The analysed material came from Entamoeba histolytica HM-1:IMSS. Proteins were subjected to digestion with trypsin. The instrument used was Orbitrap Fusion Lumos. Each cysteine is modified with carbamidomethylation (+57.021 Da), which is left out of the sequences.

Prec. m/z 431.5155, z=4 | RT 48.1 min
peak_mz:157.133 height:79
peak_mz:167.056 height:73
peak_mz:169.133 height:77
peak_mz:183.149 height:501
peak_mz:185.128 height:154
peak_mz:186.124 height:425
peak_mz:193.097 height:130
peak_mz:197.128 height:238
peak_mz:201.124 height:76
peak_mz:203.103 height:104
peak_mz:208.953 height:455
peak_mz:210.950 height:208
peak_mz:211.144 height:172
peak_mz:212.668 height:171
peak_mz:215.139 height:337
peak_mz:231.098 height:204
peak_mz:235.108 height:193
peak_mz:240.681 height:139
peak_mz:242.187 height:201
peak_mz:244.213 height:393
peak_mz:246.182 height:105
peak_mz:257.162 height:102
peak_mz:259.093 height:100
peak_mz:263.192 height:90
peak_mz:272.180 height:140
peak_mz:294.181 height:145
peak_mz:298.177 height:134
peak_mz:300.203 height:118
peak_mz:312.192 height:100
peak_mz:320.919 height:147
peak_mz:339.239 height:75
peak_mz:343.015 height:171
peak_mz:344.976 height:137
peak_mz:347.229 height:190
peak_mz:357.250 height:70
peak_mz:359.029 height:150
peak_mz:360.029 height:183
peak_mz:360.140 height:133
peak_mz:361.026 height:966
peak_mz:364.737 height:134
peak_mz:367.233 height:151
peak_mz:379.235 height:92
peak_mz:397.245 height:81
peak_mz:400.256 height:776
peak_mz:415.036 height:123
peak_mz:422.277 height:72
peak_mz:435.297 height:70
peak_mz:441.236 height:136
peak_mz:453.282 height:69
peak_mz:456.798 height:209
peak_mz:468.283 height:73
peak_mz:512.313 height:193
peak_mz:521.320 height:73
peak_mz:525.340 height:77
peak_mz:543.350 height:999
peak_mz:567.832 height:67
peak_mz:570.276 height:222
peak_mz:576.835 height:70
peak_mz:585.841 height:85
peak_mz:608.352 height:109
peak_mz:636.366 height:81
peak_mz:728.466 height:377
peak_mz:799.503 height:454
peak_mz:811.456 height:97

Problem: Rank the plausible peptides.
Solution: LKPITEEIAGKPVTVK [0.99]

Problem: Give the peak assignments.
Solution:
y5	543.350
y8^2+	400.256
y8	799.503
y7	728.466
y4-17^2+	215.139
internal PITEE	570.276
y9^2+	456.798
b2	242.187
y10-18^2+	512.313
y3	347.229
internal PIT-18	294.181
y5^2+	272.180
internal PITE	441.236
y7^2+	364.737
internal PVT	298.177
internal TEE	360.140
y2	246.182
internal AGK	257.162
internal PIT	312.192
b7	811.456
y11^2+	585.841
y12^2+	636.366
internal PVTV	397.245
y5-18	525.340
b3	339.239
y10^2+	521.320
y11-18^2+	576.835
b4-17	435.297

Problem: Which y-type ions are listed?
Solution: y2, y3, y5, y7, y8, y9, y10, y11 and y12.

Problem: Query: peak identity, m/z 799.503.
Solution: The peak at m/z 799.503 belongs to y8, i.e. the last 8 residues (AGKPVTVK), charge 1+.